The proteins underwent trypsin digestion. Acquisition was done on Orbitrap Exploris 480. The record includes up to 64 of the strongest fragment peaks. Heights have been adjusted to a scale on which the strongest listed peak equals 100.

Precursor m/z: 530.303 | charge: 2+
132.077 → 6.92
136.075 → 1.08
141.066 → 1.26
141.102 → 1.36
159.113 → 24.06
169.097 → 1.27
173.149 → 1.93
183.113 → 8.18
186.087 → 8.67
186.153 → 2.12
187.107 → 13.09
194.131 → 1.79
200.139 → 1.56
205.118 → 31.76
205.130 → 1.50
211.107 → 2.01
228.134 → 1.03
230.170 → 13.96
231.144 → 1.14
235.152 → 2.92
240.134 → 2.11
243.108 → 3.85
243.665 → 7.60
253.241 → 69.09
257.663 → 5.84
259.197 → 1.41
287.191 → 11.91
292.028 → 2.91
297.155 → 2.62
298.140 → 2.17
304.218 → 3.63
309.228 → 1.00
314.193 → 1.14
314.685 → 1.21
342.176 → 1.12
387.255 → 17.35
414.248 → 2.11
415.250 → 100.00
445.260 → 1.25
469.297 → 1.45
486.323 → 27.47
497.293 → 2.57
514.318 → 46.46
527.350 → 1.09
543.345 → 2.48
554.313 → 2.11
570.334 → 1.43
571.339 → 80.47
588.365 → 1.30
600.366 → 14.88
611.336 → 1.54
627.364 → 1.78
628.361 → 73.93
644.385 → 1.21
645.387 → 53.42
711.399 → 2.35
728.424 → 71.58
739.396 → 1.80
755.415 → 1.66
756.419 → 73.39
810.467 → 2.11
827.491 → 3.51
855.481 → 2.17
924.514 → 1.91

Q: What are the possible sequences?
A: (tmt)-GQVGGQVSV 99%

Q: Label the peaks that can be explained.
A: 186.087 internal GQ, 187.107 y(2)-H2O, 200.139 internal QV-CO, 205.118 y(2), 228.134 internal QV, 230.170 cleaved tag, 243.108 internal GGQ, 259.197 a(1), 287.191 b(1), 342.176 internal QVGG, 387.255 a(2), 415.250 b(2), 486.323 a(3), 497.293 b(3)-NH3, 514.318 b(3), 543.345 a(4), 554.313 b(4)-NH3, 571.339 b(4), 600.366 a(5), 611.336 b(5)-NH3, 628.361 b(5), 728.424 a(6), 739.396 b(6)-NH3, 756.419 b(6), 827.491 a(7), 855.481 b(7), 924.514 b(8)-H2O

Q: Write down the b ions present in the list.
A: b1, b2, b3, b4, b5, b6 and b7.

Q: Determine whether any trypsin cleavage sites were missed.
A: No missed sites.

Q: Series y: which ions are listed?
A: y2.

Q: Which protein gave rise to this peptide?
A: Keratin, type I cytoskeletal 19 (KRT19, P08727), residues 227 to 235.